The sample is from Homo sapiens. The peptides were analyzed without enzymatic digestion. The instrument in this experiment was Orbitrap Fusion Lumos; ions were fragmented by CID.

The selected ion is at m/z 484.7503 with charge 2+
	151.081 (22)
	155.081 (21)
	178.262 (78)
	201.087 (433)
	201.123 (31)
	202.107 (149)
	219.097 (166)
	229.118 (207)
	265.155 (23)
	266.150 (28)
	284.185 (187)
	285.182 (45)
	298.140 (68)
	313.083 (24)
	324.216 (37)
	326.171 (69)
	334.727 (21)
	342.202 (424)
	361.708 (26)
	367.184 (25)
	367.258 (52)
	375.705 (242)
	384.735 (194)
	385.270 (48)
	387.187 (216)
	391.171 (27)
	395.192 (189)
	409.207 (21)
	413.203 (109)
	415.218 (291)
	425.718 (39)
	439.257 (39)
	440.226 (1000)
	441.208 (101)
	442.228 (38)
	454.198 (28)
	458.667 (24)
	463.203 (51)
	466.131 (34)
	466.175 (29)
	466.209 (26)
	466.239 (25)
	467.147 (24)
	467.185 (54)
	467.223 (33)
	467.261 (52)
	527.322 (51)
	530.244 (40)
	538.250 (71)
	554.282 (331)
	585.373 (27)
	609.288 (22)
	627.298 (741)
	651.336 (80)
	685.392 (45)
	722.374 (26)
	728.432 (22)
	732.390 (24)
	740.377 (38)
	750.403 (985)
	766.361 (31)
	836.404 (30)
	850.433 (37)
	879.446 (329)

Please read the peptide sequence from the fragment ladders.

Precursor record: m/z 484.7503 | charge 2+ | neutral mass 967.486 Da.

From the C-terminus, the y series, with water plus one proton (19.018) as its origin:
y2 219.097: +200.079 = a gap that fits A + E, or C + P (order open)
y4 415.218: +196.121 = a gap that fits P + V (order open)
y5 530.244: +115.026 = D
y6 627.298: +97.054 = P
y7 740.377: +113.079 = L/I
From the end of the y ladder to the whole peptide (MH+): 228.12 = a gap that fits D + L/I, or E + V (order open)

Reading from the N-terminal end, the b series starts at a proton (1.007):
b2 229.118: +228.111 = a gap that fits D + L/I, or E + V, or M + P (order open)
b3 342.202: +113.084 = L/I
b4 439.257: +97.055 = P
b5 554.282: +115.025 = D
b6 651.336: +97.054 = P
b7 750.403: +99.067 = V
b8 879.446: +129.043 = E
Whole peptide (MH+, less water) minus the last b ion: 71.04 = A

These steps get as far as {228.111}LPDPVEA, leaving the gaps open. Any L could be I.

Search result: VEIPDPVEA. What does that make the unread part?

VE weighs 228.111, for the gap of 228.111.
Calculated mass 967.486 Da; observed 967.486 Da.

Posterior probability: 99%
Fragment assignments: 750.403: b7 | 627.298: y6 | 201.087: y2-H2O | 342.202: b3 | 554.282: b5 | 879.446: b8 | 415.218: y4 | 229.118: b2 | 219.097: y2 | 651.336: b6 | 538.250: internal PDPVE | 326.171: internal IPD | 530.244: y5 | 439.257: b4 | 740.377: y7 | 201.123: a2 | 722.374: y7-H2O | 732.390: b7-H2O | 609.288: y6-H2O | 409.207: internal PDPV